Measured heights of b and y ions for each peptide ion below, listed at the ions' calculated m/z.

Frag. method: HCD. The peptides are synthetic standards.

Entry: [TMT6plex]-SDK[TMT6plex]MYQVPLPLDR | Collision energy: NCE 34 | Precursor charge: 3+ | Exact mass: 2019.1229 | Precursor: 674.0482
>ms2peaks
175.119[6001] (y1)
432.229[2000] (b2)
460.767[1000] (b4²⁺)
500.283[2000] (y4)
542.299[2000] (b5²⁺)
606.328[10000] (b6²⁺)
655.863[10000] (b7²⁺)
710.420[7002] (y6)
760.931[3000] (b9²⁺)
794.958[2000] (y11²⁺)
923.513[1000] (b12²⁺)

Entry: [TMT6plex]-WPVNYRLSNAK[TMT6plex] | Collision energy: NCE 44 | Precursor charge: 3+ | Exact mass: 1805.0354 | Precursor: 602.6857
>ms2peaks
376.276[5801] (y1)
416.250[10000] (b1)
447.313[3000] (y2)
459.290[400] (y6²⁺)
513.302[600] (b2)
523.293[800] (b6²⁺)
540.822[400] (y7²⁺)
561.356[2100] (y3)
597.843[400] (y8²⁺)
612.371[2400] (b3)
647.377[500] (y9²⁺)
648.388[3799] (y4)
680.372[300] (b9²⁺)
695.904[6001] (y10²⁺)
726.414[2900] (b4)
761.472[2300] (y5)
889.477[500] (b5)
1194.679[200] (y8)
1390.800[700] (y10)

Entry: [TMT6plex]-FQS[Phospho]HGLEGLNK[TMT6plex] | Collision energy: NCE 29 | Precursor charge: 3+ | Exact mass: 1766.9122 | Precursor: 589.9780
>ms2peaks
376.276[4199] (y1)
395.237[400] (y5²⁺)
405.181[1000] (b4²⁺)
433.692[3601] (b5²⁺)
480.290[700] (y7²⁺)
490.234[1801] (b6²⁺)
490.319[9800] (y2)
548.819[600] (y8²⁺)
554.755[3301] (b7²⁺)
583.266[2100] (b8²⁺)
603.403[2700] (y3)
639.808[600] (b9²⁺)
660.424[10000] (y4)
789.467[5898] (y5)
902.551[1200] (y6)
959.572[1600] (y7)

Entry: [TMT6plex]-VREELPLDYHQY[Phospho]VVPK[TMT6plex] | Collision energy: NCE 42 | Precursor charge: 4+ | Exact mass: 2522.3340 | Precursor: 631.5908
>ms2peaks
237.168[500] (y2²⁺)
243.174[200] (b2²⁺)
307.695[200] (b3²⁺)
329.239[100] (b1)
372.216[1600] (b4²⁺)
376.276[2100] (y1)
428.758[900] (b5²⁺)
473.328[9800] (y2)
477.285[800] (b6²⁺)
494.603[600] (b10³⁺)
533.827[700] (b7²⁺)
537.289[1400] (b11³⁺)
572.397[1100] (y3)
590.310[200] (y7²⁺)
591.340[10000] (b8²⁺)
618.299[1200] (b12³⁺)
671.465[400] (y4)
672.872[2700] (b9²⁺)
741.401[700] (b10²⁺)
743.425[300] (b4)
805.430[200] (b11²⁺)
856.509[400] (b5)
914.495[200] (y5)
1181.673[1200] (b8)
1344.736[300] (b9)

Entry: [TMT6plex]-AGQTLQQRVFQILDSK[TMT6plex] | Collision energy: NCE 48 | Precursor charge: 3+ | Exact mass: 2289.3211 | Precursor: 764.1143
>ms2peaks
120.081[3601] (imm. F)
301.207[4099] (b1)
358.229[3201] (b2)
376.276[2800] (y1)
463.308[10000] (y2)
486.287[6201] (b3)
556.822[1100] (b8²⁺)
578.335[2100] (y3)
587.335[6802] (b4)
606.357[300] (b9²⁺)
679.891[600] (b10²⁺)
691.419[1899] (y4)
700.419[3701] (b5)
743.920[1000] (b11²⁺)
804.503[700] (y5)
828.478[2600] (b6)
914.518[500] (b14²⁺)
932.561[200] (y6)
956.536[700] (b7)
1079.630[400] (y7)
1178.698[200] (y8)

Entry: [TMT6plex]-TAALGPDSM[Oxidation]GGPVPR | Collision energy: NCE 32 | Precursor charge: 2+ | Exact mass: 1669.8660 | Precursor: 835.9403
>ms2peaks
175.119[800] (y1)
272.172[2200] (y2)
331.218[4800] (b1)
402.255[5898] (b2)
468.293[800] (y4)
473.292[10000] (b3)
525.314[700] (y5)
582.336[1500] (y6)
586.376[10000] (b4)
643.398[5200] (b5)
816.403[4600] (y8)
855.477[8398] (b7)
931.430[100] (y9)
942.509[800] (b8)
1028.483[1300] (y10)
1085.504[3701] (y11)
1089.545[400] (b9)
1146.566[300] (b10)
1198.589[1600] (y12)
1203.588[1100] (b11)
1269.626[1300] (y13)
1340.663[1200] (y14)
1399.709[900] (b13)

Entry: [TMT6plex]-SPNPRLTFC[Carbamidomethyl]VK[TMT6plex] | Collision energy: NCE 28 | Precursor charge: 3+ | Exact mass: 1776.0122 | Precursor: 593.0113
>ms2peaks
317.202[7334] (b1)
318.191[1166] (y3²⁺)
376.276[5000] (y1)
391.230[5000] (b5²⁺)
391.725[2333] (y4²⁺)
447.772[667] (b6²⁺)
475.344[3333] (y2)
498.295[1000] (b7²⁺)
498.791[500] (y6²⁺)
528.298[5000] (b3)
571.830[833] (b8²⁺)
625.368[3000] (y8²⁺)
635.375[4500] (y3)
651.845[1166] (b9²⁺)
682.390[667] (y9²⁺)
701.379[1500] (b10²⁺)
730.916[10000] (y10²⁺)
782.443[2000] (y4)
883.491[1833] (y5)
996.575[1333] (y6)

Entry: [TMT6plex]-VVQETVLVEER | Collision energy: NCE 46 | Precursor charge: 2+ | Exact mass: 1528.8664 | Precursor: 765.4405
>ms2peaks
175.119[10000] (y1)
304.162[6699] (y2)
329.239[9902] (b1)
428.307[5898] (b2)
433.204[900] (y3)
532.273[900] (y4)
556.366[4299] (b3)
645.357[900] (y5)
685.408[5200] (b4)
744.425[600] (y6)
786.456[5298] (b5)
845.473[900] (y7)
885.524[1700] (b6)
974.515[300] (y8)
998.608[400] (b7)
1102.574[400] (y9)
1201.642[500] (y10)

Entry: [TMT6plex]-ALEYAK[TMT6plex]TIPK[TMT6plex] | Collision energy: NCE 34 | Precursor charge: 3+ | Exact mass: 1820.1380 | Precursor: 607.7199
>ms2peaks
301.207[1899] (b1)
376.276[900] (y1)
414.291[1300] (b2)
473.328[10000] (y2)
522.863[600] (y5²⁺)
543.334[1801] (b3)
558.381[800] (y6²⁺)
567.850[2300] (b6²⁺)
586.413[900] (y3)
618.374[4399] (b7²⁺)
639.913[2000] (y7²⁺)
674.916[5400] (b8²⁺)
687.460[1000] (y4)
704.434[1600] (y8²⁺)
706.397[900] (b4)
760.976[1801] (y9²⁺)
777.434[600] (b5)
1044.718[200] (y5)
1348.824[200] (b8)